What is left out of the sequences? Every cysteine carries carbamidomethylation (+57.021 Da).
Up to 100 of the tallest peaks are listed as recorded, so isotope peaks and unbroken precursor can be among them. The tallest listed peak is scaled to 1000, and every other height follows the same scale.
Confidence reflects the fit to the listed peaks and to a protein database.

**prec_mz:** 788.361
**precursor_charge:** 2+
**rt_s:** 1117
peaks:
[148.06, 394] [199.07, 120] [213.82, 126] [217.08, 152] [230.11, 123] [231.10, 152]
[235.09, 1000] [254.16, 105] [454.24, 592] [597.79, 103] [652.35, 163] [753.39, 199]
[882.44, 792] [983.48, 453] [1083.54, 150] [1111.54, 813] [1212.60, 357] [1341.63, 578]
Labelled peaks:
148.06: y1
217.08: y2-18
230.11: internal TQ
231.10: internal TE
235.09: y2
254.16: b2
454.24: b4
597.79: b11-18^2
652.35: b6
753.39: b7
882.44: b8
983.48: b9
1111.54: b10
1212.60: b11
1341.63: b12
Match: RPAEPTTETQTESE (0.99)
Mods: none; Calculated monoisotopic mass: 1574.7060 Da; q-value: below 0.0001

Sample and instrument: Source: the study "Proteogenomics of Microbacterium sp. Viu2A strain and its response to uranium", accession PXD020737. Organism of origin: Microbacterium sp. The sample was digested using trypsin. Acquisition was done on Q Exactive HF.